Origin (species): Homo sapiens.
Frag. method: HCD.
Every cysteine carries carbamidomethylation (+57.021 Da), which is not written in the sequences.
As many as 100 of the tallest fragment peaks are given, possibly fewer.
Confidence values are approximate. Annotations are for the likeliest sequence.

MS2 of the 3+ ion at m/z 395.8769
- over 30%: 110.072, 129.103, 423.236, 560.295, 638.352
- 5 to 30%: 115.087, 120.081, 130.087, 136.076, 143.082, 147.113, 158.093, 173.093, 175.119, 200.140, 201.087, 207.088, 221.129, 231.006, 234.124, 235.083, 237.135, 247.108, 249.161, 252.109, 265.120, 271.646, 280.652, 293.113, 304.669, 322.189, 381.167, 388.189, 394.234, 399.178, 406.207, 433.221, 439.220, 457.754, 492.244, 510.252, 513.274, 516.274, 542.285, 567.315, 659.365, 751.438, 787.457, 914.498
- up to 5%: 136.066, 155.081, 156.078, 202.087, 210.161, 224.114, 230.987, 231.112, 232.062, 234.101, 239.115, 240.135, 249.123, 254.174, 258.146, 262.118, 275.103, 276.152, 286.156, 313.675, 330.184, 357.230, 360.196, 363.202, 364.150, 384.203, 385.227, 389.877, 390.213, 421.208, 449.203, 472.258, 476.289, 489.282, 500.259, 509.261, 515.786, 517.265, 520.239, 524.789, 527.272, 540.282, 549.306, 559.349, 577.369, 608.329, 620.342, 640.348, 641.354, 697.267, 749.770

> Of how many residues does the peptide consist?
A total of 9 residues.

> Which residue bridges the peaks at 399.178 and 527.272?
Here the gap is 128.094, a match for lysine (K) with its residue mass of 128.095.

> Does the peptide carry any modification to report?
The answer is no.

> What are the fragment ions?
y1 +R = 175.12, y2 +F = 322.19, y3 +T = 423.24, y4 +H = 560.30, y4++ = 280.65, y5 +V = 659.37, y5++ = 330.18, y6 +K = 787.46, y6++ = 394.23, y8++ +NF = 524.79, b2 +HN = 252.11, b3 +F = 399.18, b4 +K = 527.27, b5++ +V = 313.68, y1-NH3 = 158.09, y3-NH3 = 406.21, y4-H2O = 542.29, y4-H2O++ = 271.65, y5-H2O = 641.35, y6-H2O++ = 385.23, y8-H2O++ = 515.79, y8-NH3++ = 516.27, b2-H2O = 234.10, b2-NH3 = 235.08, b3-H2O = 381.17, b4-H2O = 509.26, b4-NH3 = 510.25, b5-H2O = 608.33, b5-H2O++ = 304.67, a2 = 224.11, p-H2O+++ = 389.88, int. TF-CO = 221.13, int. TF-H2O = 231.11, int. NF-CO = 234.12, int. VH = 237.14, int. HT = 239.12, int. TF = 249.12, int. NF = 262.12, int. NFK = 390.21, int. NFKV = 489.28, imm. H = 110.07, imm. F = 120.08

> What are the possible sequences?
* HNFKVHTFR, probability 0.90

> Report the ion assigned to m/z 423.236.
m/z 423.236 is identified as y3, representing the last 3 residues (TFR), charge 1+.

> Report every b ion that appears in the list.
b2, b3, b4 and b5.

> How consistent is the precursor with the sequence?
From the calculated m/z, 395.8807, an error of -9.6 ppm follows.

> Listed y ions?
y1, y2, y3, y4, y5, y6 and y8.